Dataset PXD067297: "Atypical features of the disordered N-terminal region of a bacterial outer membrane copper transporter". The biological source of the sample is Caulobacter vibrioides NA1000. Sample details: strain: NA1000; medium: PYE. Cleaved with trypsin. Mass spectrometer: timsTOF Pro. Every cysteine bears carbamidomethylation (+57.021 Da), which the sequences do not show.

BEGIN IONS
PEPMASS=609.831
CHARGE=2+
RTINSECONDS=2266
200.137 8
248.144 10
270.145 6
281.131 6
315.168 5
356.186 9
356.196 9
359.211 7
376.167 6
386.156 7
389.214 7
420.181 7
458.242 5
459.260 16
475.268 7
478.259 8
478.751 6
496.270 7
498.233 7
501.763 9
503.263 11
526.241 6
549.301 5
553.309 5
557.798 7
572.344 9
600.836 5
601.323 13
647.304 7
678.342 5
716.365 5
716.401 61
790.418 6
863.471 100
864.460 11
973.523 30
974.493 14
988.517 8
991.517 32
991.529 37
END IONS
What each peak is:
* 459.26 = y(4)
* 572.34 = y(5) +L
* 716.40 = y(7) +GS
* 863.47 = y(8) +F
* 991.53 = y(9) +Q
* 496.27 = y(9)^2
* 356.20 = b(3) +NIQ
* 503.26 = b(4) +F
* 647.30 = b(6) +GS
* 973.52 = y(9)-H2O
* 974.49 = y(9)-NH3
* 200.14 = a(2)
* 475.27 = a(4)
* 600.84 = p-H2O^2
* 601.32 = p-NH3^2
* 389.21 = int IQF
Top hit: NIQFGSLNIGR
Estimated confidence: 99%
Mods: none; Molecular formula: C53H87N17O16; Calculated monoisotopic mass: 1217.6517 Da; Share of listed intensity explained: 64%; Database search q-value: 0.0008; Taxon: Caulobacter vibrioides; Peptide ends: one end was not made by the enzyme; Stretches of unproven order: N1-I2, G5-S6, N8-R11